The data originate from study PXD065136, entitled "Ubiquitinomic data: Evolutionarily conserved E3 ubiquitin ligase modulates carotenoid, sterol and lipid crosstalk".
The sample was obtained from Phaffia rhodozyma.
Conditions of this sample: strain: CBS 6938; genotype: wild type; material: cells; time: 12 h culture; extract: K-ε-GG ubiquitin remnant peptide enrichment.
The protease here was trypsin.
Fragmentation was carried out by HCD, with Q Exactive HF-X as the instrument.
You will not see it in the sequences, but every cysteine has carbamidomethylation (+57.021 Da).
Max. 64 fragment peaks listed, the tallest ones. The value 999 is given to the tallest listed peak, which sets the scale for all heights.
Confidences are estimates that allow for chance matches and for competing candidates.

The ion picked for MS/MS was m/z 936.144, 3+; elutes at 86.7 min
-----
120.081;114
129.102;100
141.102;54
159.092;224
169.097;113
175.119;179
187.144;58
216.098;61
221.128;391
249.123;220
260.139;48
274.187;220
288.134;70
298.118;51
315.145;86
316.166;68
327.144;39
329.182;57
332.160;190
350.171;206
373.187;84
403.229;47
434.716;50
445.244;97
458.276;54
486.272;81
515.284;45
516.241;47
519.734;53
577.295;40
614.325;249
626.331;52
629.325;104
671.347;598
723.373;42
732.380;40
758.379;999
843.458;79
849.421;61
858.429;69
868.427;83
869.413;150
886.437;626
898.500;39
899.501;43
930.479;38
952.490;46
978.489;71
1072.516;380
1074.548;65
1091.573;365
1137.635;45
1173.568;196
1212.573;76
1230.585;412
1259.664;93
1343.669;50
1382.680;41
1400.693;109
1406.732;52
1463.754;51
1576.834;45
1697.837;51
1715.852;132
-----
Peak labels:
m/z 175.119: y1
m/z 274.187: y2
m/z 403.229: y3
m/z 614.325: y5
m/z 671.347: y6
m/z 758.379: y7
m/z 886.437: y8
m/z 1072.516: y9
m/z 1173.568: y10
m/z 1230.585: y11
m/z 1343.669: y12
m/z 1400.693: y13
m/z 1715.852: y16
m/z 858.429: y16++
m/z 249.123: b2
m/z 350.171: b3
m/z 577.295: b5
m/z 978.489: b9
m/z 1091.573: b10
m/z 1259.664: b12
m/z 1406.732: b13
m/z 1463.754: b14
m/z 732.380: b14++
m/z 1576.834: b15
m/z 868.427: y8-H2O
m/z 869.413: y8-NH3
m/z 434.716: y8-H2O++
m/z 1212.573: y11-H2O
m/z 1382.680: y13-H2O
m/z 1697.837: y16-H2O
m/z 849.421: y16-H2O++
m/z 332.160: b3-H2O
m/z 445.244: b4-H2O
m/z 1074.548: b10-NH3
m/z 723.373: b14-H2O++
m/z 952.490: b18-NH3++
m/z 221.128: a2
m/z 141.102: int. PA-CO
m/z 169.097: int. PA
m/z 216.098: int. NT
m/z 260.139: int. TW-CO
m/z 288.134: int. TW
m/z 315.145: int. WQ
m/z 316.166: int. PAF
m/z 329.182: int. TLN
m/z 373.187: int. PAFG
m/z 486.272: int. PAFGL
m/z 120.081: Imm-F
m/z 159.092: Imm-W
Proposed peptide: TFTLNTGDKIPAFGLGTWQSGPNEVR [99%]
Chemical formula: C126H192N34O39
Calculated monoisotopic mass: 2805.4086 Da
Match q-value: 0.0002
Source protein: Alcohol dehydrogenase (A0A0F7SMH3)
Organism: Phaffia rhodozyma
Precursor neutral mass: 2805.410 Da